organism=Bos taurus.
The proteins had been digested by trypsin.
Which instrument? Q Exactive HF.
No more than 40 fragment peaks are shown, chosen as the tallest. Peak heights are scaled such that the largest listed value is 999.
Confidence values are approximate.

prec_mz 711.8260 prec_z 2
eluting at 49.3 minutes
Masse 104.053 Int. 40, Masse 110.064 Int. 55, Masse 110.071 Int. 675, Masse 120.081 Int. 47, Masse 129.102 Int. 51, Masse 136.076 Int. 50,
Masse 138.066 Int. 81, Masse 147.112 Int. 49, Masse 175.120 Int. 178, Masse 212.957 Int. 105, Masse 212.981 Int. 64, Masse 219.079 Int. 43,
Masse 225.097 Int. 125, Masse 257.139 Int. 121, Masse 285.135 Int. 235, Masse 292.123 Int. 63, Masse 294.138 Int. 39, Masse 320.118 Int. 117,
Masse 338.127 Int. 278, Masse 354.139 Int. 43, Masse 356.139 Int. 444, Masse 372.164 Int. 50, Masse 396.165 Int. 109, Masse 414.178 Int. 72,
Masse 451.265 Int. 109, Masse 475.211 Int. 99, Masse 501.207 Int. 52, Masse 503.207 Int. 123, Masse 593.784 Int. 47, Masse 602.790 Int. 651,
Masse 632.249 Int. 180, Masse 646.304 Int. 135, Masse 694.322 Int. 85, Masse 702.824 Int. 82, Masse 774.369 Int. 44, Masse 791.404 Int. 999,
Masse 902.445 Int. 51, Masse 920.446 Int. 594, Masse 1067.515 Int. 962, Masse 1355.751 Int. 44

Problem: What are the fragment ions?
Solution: 104.053 is Imm-M | 110.071 is Imm-H | 120.081 is Imm-F | 136.076 is Imm-Y | 175.120 is y1 | 219.079 is b2 | 225.097 is int. SH | 257.139 is int. HF-CO | 285.135 is int. HF | 338.127 is b3-H2O | 356.139 is b3 | 372.164 is int. SHF | 396.165 is int. HFE-H2O | 414.178 is int. HFE | 451.265 is y3 | 475.211 is a4 | 501.207 is int. SHFE | 503.207 is b4 | 593.784 is y9-H2O++ | 602.790 is y9++ | 632.249 is b5 | 646.304 is y10++ | 702.824 is prec-H2O++ | 791.404 is y6 | 920.446 is y7 | 1067.515 is y8

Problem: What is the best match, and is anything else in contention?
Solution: MSHFEPNEYIR
Confidence: almost certain, 99%
Competing matches: none